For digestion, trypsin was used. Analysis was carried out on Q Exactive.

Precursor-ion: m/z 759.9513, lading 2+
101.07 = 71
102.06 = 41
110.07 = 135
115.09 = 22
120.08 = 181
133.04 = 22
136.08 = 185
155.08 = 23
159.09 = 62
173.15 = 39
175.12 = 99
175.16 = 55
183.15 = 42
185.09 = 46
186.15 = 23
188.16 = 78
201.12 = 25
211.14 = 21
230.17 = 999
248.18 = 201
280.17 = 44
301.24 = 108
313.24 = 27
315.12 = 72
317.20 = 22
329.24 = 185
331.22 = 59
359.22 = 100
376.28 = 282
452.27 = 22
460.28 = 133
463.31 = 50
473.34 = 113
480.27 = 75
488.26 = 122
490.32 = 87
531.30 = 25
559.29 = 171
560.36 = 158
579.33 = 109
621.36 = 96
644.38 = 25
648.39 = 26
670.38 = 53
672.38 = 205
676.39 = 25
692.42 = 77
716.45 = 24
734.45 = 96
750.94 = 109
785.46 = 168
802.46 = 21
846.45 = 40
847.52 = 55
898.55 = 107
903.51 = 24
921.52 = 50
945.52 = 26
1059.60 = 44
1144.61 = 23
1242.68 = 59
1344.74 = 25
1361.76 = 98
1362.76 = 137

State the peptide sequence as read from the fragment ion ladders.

The precursor sits at m/z 759.9513 with charge 2+, so the neutral mass is 1517.888 Da.

y ions read from the C-terminal end; the starting point is water plus a proton (19.018):
y1 376.28: +357.26 = K(+229.16)
y2 490.32: +114.04 = N
y3 621.36: +131.04 = M
y4 734.45: +113.09 = L/I
y5 847.52: +113.07 = L/I
Delta mass, final y ion to intact peptide (MH+): 671.38 = unidentified residues

b ladder, starting at 1.007 for a proton, read from the N-terminus:
b1 359.22: +358.21 = E with the terminal +229.16
b2 488.26: +129.04 = E
b3 559.29: +71.03 = A
b4 672.38: +113.09 = L/I
b5 785.46: +113.08 = L/I
b6 898.55: +113.09 = L/I
Spacing between the final b ion and MH+ minus water: 602.33 = unidentified residues

The matched sequence, [TMT6plex]-EEALLLMNK[TMT6plex], has a theoretical mass of 1517.889 Da. Caveat: nothing in these steps tells L from I.

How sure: 99%
Ion assignments: 102.06: immonium E, 230.17: cleaved tag, 331.22: a1, 359.22: b1, 376.28: y1, 488.26: b2, 490.32: y2, 531.30: a3, 559.29: b3, 621.36: y3, 644.38: a4, 672.38: b4, 734.45: y4, 750.94: parent-H2O^2+, 785.46: b5, 847.52: y5, 898.55: b6